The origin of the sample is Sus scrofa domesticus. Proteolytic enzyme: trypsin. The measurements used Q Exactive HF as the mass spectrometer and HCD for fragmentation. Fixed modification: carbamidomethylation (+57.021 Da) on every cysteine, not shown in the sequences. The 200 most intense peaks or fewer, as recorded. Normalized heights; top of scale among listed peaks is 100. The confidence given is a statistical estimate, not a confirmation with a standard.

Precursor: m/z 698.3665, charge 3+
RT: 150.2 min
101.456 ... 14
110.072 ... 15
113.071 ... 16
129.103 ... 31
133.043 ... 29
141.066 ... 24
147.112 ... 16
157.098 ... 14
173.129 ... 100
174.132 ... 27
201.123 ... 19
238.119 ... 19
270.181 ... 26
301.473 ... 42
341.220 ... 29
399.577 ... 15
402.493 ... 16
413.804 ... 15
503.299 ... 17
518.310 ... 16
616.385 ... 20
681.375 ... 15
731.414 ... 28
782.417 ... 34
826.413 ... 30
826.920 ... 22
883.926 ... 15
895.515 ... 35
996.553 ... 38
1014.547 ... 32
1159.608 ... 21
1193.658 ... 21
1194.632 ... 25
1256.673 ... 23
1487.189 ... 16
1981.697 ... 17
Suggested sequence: (+43.01)-ILATPPQEDAPSVDITNIR
Probability correct: 0.40
Alternatives: none
Observed mass: 2092.078 Da
Fragment assignments: y4 at 503.299, y5 at 616.385, y6 at 731.414, y9 at 1014.547, y15²⁺ at 826.413, b1 at 157.098, b2 at 270.181, b3 at 341.220, y9-H2O at 996.553, a1 at 129.103, y15²⁺ iso1 at 826.920